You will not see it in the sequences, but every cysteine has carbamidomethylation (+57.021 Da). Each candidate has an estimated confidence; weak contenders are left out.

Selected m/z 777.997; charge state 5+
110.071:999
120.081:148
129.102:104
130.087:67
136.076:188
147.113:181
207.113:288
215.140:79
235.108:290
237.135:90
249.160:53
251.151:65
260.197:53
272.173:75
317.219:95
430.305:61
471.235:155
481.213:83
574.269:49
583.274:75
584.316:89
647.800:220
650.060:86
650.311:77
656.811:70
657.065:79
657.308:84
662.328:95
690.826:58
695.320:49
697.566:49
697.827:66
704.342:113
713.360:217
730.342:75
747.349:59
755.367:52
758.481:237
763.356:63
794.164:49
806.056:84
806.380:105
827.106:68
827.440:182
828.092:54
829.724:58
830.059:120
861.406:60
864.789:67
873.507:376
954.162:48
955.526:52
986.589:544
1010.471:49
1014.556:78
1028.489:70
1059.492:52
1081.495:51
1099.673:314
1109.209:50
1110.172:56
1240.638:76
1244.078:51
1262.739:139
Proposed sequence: SFVHLEPMSHELPCGHTQTVQAHYILN(+0.98)GGTLLGLK (confidence 99%)
Mods: deamidation on N27 | Backbone bonds with an ion: 24 of 34 | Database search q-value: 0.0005 | Protein: Alpha-2-macroglobulin (A2M, P01023) | Precursor neutral mass: 3884.949 Da | Stretches of unproven order: S1-F2, V3-H4, P7-S9, P13-G15, T17-T19, T30-L31
Peaks accounted for:
  147.113 y1
  260.197 y2
  317.219 y3
  430.305 y4
  758.481 y8
  873.507 y9
  986.589 y10
  1099.673 y11
  1262.739 y12
  1014.556 y19++
  827.106 y23+++
  864.789 y24+++
  235.108 b2
  471.235 b4
  584.316 b5
  713.360 b6
  1028.489 b9
  583.274 b10++
  647.800 b11++
  704.342 b12++
  861.406 b15++
  730.342 b19+++
  763.356 b20+++
  806.056 b21+++
  1244.078 b22++
  829.724 b22+++
  1081.495 b29+++
  129.102 y1-H2O
  130.087 y1-NH3
  955.526 y18-NH3++
  1010.471 b9-H2O
  574.269 b10-H2O++
  207.113 a2
  215.140 int TL
  237.135 int VH
  251.151 int HL
  695.320 int PMSHEL
  110.071 H immonium
  120.081 F immonium
  136.076 Y immonium
  827.440 y23+++ 13C
  830.059 b22+++ 13C

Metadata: The sample is from Homo sapiens. The sample: material: hemodialysis membrane eluate; clinical group: end stage renal disease; treatment: hemodialysis; extract: chaotropic buffer elution; time: day 5; method: Orbitrap Exploris 480 with FAIMS. The proteins underwent trypsin digestion. Fragmented using HCD.